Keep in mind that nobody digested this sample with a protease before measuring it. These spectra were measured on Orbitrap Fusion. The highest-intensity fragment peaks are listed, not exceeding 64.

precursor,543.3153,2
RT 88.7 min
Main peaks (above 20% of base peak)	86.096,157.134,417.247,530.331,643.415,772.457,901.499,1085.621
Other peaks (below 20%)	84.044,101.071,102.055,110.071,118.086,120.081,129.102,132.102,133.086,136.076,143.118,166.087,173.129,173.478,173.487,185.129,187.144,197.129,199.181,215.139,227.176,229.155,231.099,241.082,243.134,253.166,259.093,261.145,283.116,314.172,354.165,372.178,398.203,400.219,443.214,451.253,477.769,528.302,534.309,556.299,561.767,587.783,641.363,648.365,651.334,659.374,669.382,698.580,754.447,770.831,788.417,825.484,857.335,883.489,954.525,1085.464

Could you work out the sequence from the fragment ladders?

Precursor neutral mass is 1084.616 Da (m/z 543.3153, charge state 2+).

y series read C-terminus first; origin at water plus a proton (19.018):
y1 132.102: +113.084 = L/I
y2 261.145: +129.043 = E
y3 417.247: +156.102 = R
y4 530.331: +113.084 = L/I
y5 643.415: +113.084 = L/I
y6 772.457: +129.042 = E
y7 901.499: +129.042 = E
The whole peptide (MH+) lies 184.12 above the last y ion, matching maybe A + L/I; order not shown

The b-ion series, read from the N-terminus, with a start of 1.007 (one proton):
b2 185.129: +184.122 = maybe A + L/I; order not shown
b3 314.172: +129.043 = E
b4 443.214: +129.042 = E
b5 556.299: +113.085 = L/I
b6 669.382: +113.083 = L/I
b7 825.484: +156.102 = R
b8 954.525: +129.041 = E
Gap between the last b ion and the whole peptide (MH+, less water): 113.09 = L/I

These singly charged ions give only part of the sequence: [184.122 Da]EELLREL. Leu and Ile weigh the same, so both are written L.

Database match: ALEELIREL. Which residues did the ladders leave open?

Gap 184.122 -> AL (184.121)
Whole peptide: calculated 1084.613 Da, measured 1084.616.

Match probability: 0.99
Ion assignments: immonium E-H2O at 84.044; immonium L/I at 86.096; immonium E at 102.055; y1 at 132.102; a2 at 157.134; b2 at 185.129; internal-LI-CO at 199.181; internal-LI at 227.176; internal-EE-CO at 231.099; internal-EE-H2O at 241.082; y2-H2O at 243.134; internal-EE at 259.093; y2 at 261.145; b3 at 314.172; internal-LEE-H2O at 354.165; internal-LEE at 372.178; y3-NH3 at 400.219; y3 at 417.247; b4 at 443.214; y7^2+ at 451.253; b8^2+ at 477.769; a5 at 528.302; y4 at 530.331; prec-H2O^2+ at 534.309; b5 at 556.299; y5 at 643.415; b6 at 669.382; y6-H2O at 754.447; y6 at 772.457; b7 at 825.484; y7-H2O at 883.489; y7 at 901.499; b8 at 954.525; prec at 1085.621